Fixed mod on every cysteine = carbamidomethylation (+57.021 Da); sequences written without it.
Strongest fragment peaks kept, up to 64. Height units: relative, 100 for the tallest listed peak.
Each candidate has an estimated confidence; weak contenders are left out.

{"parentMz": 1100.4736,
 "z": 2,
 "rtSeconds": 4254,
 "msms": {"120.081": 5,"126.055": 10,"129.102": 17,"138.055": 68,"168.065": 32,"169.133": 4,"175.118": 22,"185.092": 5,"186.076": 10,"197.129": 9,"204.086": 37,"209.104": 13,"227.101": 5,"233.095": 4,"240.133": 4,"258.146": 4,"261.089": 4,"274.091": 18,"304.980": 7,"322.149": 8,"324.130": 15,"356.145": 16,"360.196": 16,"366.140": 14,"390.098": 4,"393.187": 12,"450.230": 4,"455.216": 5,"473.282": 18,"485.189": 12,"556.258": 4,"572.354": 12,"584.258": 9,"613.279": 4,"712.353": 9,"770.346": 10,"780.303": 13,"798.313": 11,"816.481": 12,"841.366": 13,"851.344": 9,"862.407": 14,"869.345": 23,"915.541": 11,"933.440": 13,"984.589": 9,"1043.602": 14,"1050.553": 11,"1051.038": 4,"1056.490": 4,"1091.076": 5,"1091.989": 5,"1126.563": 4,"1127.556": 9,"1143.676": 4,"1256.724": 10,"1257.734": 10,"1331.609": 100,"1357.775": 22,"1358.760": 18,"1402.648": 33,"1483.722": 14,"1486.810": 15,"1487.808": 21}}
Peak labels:
- imm F, 120.081
- y1, 175.118
- a2, 233.095
- b2, 261.089
- internal PSH, 322.149
- internal PSHA, 393.187
- y13++, 770.346
- b7-H2O, 780.303
- b7, 798.313
- b8-H2O, 851.344
- y15++, 862.407
- b8, 869.345
- y7, 933.440
- y11, 1331.609
- y12, 1402.648
Best candidate: EMTDPSHAPVSDMVMFSYR, highly likely
Chemical formula: C94H142N24O31S3
Bonds covered: 7 of 18
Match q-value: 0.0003
Organism: Mus musculus

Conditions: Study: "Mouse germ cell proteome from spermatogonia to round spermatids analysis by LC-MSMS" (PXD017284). Organism: Mus musculus. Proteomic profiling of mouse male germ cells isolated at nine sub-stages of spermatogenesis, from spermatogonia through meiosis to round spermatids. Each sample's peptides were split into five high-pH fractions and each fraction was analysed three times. Conditions of this sample: material: male germ cells; fraction: fraction 2. The enzyme used for digestion was trypsin. Instrument = Q Exactive HF; fragmentation = HCD.